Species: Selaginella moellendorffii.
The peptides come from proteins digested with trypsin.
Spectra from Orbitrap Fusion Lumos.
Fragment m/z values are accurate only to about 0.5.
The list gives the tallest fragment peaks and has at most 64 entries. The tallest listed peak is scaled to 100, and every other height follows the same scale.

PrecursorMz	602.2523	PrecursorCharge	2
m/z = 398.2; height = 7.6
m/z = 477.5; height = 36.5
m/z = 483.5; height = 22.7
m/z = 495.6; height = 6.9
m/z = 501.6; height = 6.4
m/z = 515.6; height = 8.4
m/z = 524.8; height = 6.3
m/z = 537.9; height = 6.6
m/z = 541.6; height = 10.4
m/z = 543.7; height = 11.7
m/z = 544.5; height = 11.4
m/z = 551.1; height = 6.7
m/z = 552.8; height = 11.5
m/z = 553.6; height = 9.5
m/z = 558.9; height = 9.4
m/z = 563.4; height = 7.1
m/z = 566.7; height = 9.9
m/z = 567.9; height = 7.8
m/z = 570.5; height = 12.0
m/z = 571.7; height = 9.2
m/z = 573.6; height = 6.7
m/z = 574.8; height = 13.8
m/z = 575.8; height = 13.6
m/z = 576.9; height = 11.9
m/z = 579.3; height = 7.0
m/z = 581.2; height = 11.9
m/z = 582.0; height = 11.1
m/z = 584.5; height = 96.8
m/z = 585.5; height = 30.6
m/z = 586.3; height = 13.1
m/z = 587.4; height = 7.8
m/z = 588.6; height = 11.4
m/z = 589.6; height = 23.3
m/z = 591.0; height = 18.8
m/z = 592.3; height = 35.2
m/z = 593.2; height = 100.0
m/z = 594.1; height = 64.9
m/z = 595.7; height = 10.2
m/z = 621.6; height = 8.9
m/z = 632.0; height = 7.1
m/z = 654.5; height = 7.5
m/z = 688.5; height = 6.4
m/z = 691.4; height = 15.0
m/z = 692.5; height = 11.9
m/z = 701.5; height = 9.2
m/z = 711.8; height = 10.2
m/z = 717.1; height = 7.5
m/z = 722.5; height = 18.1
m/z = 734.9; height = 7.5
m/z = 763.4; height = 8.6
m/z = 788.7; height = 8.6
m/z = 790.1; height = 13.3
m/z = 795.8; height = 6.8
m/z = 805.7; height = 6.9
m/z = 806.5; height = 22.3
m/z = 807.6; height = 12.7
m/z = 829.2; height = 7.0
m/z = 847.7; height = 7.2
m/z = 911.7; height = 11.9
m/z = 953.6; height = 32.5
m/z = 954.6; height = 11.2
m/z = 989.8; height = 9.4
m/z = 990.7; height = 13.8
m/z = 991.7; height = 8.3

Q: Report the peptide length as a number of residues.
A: Peptide length = 10 residues.

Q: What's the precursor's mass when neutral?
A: Multiplying (m/z − 1.00728) by 2 gives a neutral mass of 1202.490 Da.

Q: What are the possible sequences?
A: SYFDGPDQM[+15.9949]K
Confidence: strong, 95%

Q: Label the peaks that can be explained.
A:
- 593.2: precursor-H2O++
- 477.5: y(8)++
- 953.6: y(8)+
- 806.5: y(7)+
- 691.4: y(6)+
- 807.6: y(7)+ iso1
- 570.5: b(5)+
- 954.6: y(8)+ iso1
- 558.9: y(9)++
- 398.2: b(3)+

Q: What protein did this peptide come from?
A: Cytochrome P450-dependent monooxygenase (SELMODRAFT_87059, D8R852), residues 292 to 301; it is shared, with other genes numbering 1.